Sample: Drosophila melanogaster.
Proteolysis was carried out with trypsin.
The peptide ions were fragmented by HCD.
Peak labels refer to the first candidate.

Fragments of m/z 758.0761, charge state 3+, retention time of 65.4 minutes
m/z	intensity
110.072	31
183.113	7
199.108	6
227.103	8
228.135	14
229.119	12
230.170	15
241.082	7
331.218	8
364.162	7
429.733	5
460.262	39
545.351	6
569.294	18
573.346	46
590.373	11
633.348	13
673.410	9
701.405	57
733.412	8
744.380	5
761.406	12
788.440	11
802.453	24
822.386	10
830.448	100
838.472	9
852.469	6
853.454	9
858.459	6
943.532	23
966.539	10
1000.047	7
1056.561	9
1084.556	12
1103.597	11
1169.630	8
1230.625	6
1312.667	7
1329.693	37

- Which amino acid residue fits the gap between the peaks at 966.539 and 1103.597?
  Subtraction gives 137.058, which matches the residue mass of histidine (H) (137.059).

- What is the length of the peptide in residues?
  Peptide length = 17 residues.

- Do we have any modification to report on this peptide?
  Yes, modified as follows: a TMT 6/10/11-plex tag on the N-terminus.

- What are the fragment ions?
  569.294 = y5, 853.454 = y7, 966.539 = y8, 1103.597 = y9, 1329.693 = y11, 331.218 = b1, 460.262 = b2, 573.346 = b3, 701.405 = b4, 830.448 = b5, 943.532 = b6, 1169.630 = b8, 788.440 = b11++, 852.469 = b12++, 228.135 = y2-H2O, 229.119 = y2-NH3, 1312.667 = y11-NH3, 545.351 = a3, 673.410 = a4, 802.453 = a5, 199.108 = int(PE-CO), 227.103 = int(PE), 364.162 = int(PEH), 633.348 = int(PEHLR), 761.406 = int(PEHLRQ), 110.072 = H immonium, 230.170 = cleaved tag

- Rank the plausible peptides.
  (tmt)-TELQEIPEHLRQPPEQV
Estimated confidence: very strong

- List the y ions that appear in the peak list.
  y5, y7, y8, y9 and y11.

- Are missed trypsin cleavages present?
  Missed cleavage count: 1; located after R11.

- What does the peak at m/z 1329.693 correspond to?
  You are looking at y11 at m/z 1329.693, which corresponds to the last 11 residues (PEHLRQPPEQV), charge 1+.

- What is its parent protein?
  Small ribosomal subunit protein uS10m (mRpS10, Q9VFB2), residues 157 to 173; the same sequence is also encoded elsewhere (other genes: 1).